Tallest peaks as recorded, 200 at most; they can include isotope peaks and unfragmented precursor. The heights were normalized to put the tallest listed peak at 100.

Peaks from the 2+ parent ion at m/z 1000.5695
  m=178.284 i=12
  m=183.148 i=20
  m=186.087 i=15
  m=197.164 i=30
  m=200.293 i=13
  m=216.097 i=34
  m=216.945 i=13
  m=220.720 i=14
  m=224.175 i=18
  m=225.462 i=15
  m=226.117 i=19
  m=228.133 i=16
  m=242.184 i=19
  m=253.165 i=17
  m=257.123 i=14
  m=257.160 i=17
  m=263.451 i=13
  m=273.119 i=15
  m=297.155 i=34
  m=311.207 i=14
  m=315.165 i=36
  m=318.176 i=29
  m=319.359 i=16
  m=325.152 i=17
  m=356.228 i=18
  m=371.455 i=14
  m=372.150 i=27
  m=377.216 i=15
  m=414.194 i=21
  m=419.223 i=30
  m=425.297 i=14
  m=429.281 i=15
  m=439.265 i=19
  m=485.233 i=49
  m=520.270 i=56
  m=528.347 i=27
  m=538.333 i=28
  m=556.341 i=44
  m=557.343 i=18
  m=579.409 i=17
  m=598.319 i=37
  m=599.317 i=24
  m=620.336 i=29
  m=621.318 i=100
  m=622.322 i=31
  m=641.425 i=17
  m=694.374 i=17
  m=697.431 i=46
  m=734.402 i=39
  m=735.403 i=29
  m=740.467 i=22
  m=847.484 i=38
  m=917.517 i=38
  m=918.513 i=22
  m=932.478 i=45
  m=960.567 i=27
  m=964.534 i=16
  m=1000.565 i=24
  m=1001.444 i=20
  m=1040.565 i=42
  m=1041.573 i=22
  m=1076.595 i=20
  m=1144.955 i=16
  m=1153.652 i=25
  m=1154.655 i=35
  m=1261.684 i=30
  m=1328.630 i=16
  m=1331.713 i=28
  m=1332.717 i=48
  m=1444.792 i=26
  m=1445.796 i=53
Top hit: KLNTVIANADIIITTTGNK (0.99)
Modifications: none | Formula: C87H154N24O29 | Calculated mass: 1999.1314 Da | Precursor error: -3.5 ppm | Matched intensity: 51% | From protein: Adenosylhomocysteinase (ahcY, A5FJK3) | Protein positions: 267-285
Marked peaks: 318.176 is y(3), 419.223 is y(4), 520.270 is y(5), 621.318 is y(6), 734.402 is y(7), 847.484 is y(8), 960.567 is y(9), 1331.713 is y(13), 1444.792 is y(14), 242.184 is b(2), 356.228 is b(3), 556.341 is b(5), 740.467 is b(7), 1040.565 is b(10), 1153.652 is b(11), 224.175 is b(2)-H2O, 439.265 is b(4)-H2O, 538.333 is b(5)-H2O, 528.347 is a(5), 1000.565 is p²⁺, 257.123 is int ANA, 273.119 is int TGN, 297.155 is int NTV-H2O, 315.165 is int NTV, 372.150 is int ANAD, 414.194 is int NADI, 557.343 is b(5) iso1, 622.322 is y(6) iso1, 735.403 is y(7) iso1, 1041.573 is b(10) iso1, 1154.655 is b(11) iso1

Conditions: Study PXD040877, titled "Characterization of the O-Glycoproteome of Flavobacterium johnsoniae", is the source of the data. Sample: Flavobacterium johnsoniae UW101. Conditions of this sample: strain: UW101; material: soluble fraction; extract: SDS-PAGE gel bands, trypsin digest. The proteins had been digested by trypsin. The instrument used was Orbitrap Fusion Lumos.